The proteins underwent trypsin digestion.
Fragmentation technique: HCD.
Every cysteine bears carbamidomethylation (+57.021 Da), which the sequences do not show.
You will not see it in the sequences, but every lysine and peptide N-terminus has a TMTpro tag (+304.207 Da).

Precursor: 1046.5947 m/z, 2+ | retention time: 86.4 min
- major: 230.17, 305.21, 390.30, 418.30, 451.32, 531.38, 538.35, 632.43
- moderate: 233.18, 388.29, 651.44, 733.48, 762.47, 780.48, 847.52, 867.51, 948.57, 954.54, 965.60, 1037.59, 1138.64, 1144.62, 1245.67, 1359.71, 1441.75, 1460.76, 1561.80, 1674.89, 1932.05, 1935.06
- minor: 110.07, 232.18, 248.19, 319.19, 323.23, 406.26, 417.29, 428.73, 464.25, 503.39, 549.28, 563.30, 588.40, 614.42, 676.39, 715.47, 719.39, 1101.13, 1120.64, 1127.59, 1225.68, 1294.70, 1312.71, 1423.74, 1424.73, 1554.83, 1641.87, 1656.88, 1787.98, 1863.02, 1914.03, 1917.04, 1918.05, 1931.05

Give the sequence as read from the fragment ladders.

From precursor m/z 1046.5947 and charge 2+, the neutral mass comes to 2091.175 Da.

The y ions, taken from the C-terminus, build up from water plus a proton (19.018):
y1 451.32: +432.30 = K(+304.21)
y2 538.35: +87.03 = S
y3 651.44: +113.09 = L/I
y4 780.48: +129.04 = E
y5 867.51: +87.03 = S
y6 954.54: +87.03 = S
y7 1144.62: +190.08 = W(+3.99)
y8 1245.67: +101.05 = T
y9 1359.71: +114.04 = N
y10 1460.76: +101.05 = T
y11 1561.80: +101.04 = T
y12 1674.89: +113.09 = L/I
Going from the last y ion to the whole peptide (MH+): 417.29 = L/I with the terminal +304.21

b-ion ladder, read starting at the N-terminus, from a single proton (1.007):
b1 418.30: +417.29 = L/I with the terminal +304.21
b2 531.38: +113.08 = L/I
b3 632.43: +101.05 = T
b4 733.48: +101.05 = T
b5 847.52: +114.04 = N
b6 948.57: +101.05 = T
b7 1138.64: +190.07 = W(+3.99)
b8 1225.68: +87.04 = S
b9 1312.71: +87.03 = S
b10 1441.75: +129.04 = E
b11 1554.83: +113.08 = L/I
b12 1641.87: +87.04 = S
The gap from the last b ion to the whole peptide (MH+, less water) is 432.30, which corresponds to K(+304.21)

ILTTNTW[+3.9949]SSELSK is the matched peptide, and its calculated mass is 2091.171 Da. The mass differences alone cannot distinguish L from I.

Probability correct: 0.90
Fragment assignments:
y1: 451.32
y2: 538.35
y3: 651.44
y4: 780.48
y5: 867.51
y6: 954.54
y7: 1144.62
y8: 1245.67
y9: 1359.71
y10: 1460.76
y11: 1561.80
y12: 1674.89
b1: 418.30
b2: 531.38
b3: 632.43
b4: 733.48
b5: 847.52
b6: 948.57
b7: 1138.64
b8: 1225.68
b9: 1312.71
b10: 1441.75
b11: 1554.83
b12: 1641.87
y4-H2O: 762.47
y7-NH3: 1127.59
y12-H2O: 1656.88
b3-H2O: 614.42
b4-H2O: 715.47
b7-H2O: 1120.64
b9-H2O: 1294.70
b10-H2O: 1423.74
b10-NH3: 1424.73
a1: 390.30
a2: 503.39
p-H2O 2+: 1037.59
cleaved tag: 305.21